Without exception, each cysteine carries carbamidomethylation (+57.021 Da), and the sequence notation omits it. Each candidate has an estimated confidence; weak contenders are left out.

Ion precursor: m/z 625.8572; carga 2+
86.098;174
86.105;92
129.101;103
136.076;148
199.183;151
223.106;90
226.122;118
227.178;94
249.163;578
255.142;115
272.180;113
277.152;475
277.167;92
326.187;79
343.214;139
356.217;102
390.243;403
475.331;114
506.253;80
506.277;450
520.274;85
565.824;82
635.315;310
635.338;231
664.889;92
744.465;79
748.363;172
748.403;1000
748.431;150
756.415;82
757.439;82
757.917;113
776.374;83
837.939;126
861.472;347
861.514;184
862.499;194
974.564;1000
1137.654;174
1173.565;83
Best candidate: IYLILEYAPR [99%]
PTMs: none; Formula: C61H95N13O15; Error: -5.8 ppm; Bonds covered: 6 of 9; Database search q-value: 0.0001; Protein match: Aurora kinase B (AURKB, Q96GD4); Protein positions: 150-159; Species: Homo sapiens
Identified fragments: 343.214 y3 +APR; 506.277 y4 +Y; 635.315 y5 +E; 748.403 y6 +L; 861.472 y7 +I; 974.564 y8 +L; 277.152 b2 +IY; 390.243 b3 +L; 255.142 y2-NH3; 326.187 y3-NH3; 249.163 a2; 199.183 int. LI-CO; 227.178 int. LI; 356.217 int. ILE; 86.098 imm(L/I); 136.076 imm(Y)

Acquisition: In terms of species, the sample is from Homo sapiens. The sample: material: induced pluripotent stem cells; strain: 32R1-P32. For digestion, trypsin was used. Instrument | TripleTOF 5600.